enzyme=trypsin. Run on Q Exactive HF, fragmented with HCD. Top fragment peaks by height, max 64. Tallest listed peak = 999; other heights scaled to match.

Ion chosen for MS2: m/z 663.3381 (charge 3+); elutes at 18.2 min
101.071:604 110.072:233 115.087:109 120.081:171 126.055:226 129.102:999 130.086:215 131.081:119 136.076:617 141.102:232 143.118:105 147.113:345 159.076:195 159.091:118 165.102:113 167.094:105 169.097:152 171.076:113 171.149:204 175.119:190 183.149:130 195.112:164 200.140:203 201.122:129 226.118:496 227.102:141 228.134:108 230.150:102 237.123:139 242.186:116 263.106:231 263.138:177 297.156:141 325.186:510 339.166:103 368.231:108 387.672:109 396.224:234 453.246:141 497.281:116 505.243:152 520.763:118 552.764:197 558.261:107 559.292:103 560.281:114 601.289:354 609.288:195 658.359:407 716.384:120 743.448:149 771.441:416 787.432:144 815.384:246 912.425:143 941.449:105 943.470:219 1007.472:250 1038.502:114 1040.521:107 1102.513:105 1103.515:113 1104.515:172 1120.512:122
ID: APQVYVLPPPEEEM(diox)TKK [80%]
Marked peaks: 101.071 is imm(Q) | 129.102 is y1-H2O | 130.086 is y1-NH3 | 136.076 is imm(Y) | 141.102 is a2 | 147.113 is y1 | 169.097 is b2 | 297.156 is b3 | 325.186 is int(PQV) | 368.231 is a4 | 396.224 is b4 | 559.292 is b5 | 609.288 is y10²⁺ | 658.359 is b6 | 743.448 is a7 | 771.441 is b7 | 1102.513 is y9-H2O | 1103.515 is y9-H2O 13C | 1120.512 is y9